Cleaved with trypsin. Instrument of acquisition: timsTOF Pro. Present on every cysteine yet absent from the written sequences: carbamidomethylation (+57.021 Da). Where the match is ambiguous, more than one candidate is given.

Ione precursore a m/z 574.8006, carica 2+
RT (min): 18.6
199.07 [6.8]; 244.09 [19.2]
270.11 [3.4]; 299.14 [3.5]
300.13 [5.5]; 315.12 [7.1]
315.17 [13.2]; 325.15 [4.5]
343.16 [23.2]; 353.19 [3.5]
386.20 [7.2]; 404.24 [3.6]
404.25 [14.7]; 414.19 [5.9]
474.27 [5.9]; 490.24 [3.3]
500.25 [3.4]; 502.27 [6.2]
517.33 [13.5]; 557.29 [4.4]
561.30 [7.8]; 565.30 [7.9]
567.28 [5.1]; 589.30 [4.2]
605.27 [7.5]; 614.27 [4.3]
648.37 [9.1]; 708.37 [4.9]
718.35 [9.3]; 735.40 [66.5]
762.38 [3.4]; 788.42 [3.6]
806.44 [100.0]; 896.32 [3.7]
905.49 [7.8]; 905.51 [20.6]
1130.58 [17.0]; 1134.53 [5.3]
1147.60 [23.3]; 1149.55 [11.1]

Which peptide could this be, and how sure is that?
N(deam)GAVASMLSVAK
Confidence: secure, 98%
Competing matches: none found

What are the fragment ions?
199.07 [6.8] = n/a; 244.09 [19.2] = b3
270.11 [3.4] = n/a; 299.14 [3.5] = n/a
300.13 [5.5] = n/a; 315.12 [7.1] = n/a
315.17 [13.2] = a4; 325.15 [4.5] = b4-H2O
343.16 [23.2] = b4; 353.19 [3.5] = n/a
386.20 [7.2] = a5; 404.24 [3.6] = n/a
404.25 [14.7] = y4; 414.19 [5.9] = b5
474.27 [5.9] = n/a; 490.24 [3.3] = n/a
500.25 [3.4] = n/a; 502.27 [6.2] = n/a
517.33 [13.5] = y5; 557.29 [4.4] = n/a
561.30 [7.8] = n/a; 565.30 [7.9] = n/a
567.28 [5.1] = n/a; 589.30 [4.2] = n/a
605.27 [7.5] = n/a; 614.27 [4.3] = b7-H2O
648.37 [9.1] = y6; 708.37 [4.9] = n/a
718.35 [9.3] = n/a; 735.40 [66.5] = y7
762.38 [3.4] = n/a; 788.42 [3.6] = y8-H2O
806.44 [100.0] = y8; 896.32 [3.7] = n/a
905.49 [7.8] = n/a; 905.51 [20.6] = y9
1130.58 [17.0] = n/a; 1134.53 [5.3] = n/a
1147.60 [23.3] = n/a; 1149.55 [11.1] = n/a

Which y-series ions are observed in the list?
y4, y5, y6, y7, y8 and y9.

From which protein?
Formate acetyltransferase (Amuc_1543, B2ULH7), residues 644 to 655.

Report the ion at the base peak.
That's y8 at m/z 806.44, in other words the last 8 residues (ASMLSVAK), charge 1+.

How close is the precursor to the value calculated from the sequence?
Calc. m/z 574.8026, error -3.5 ppm.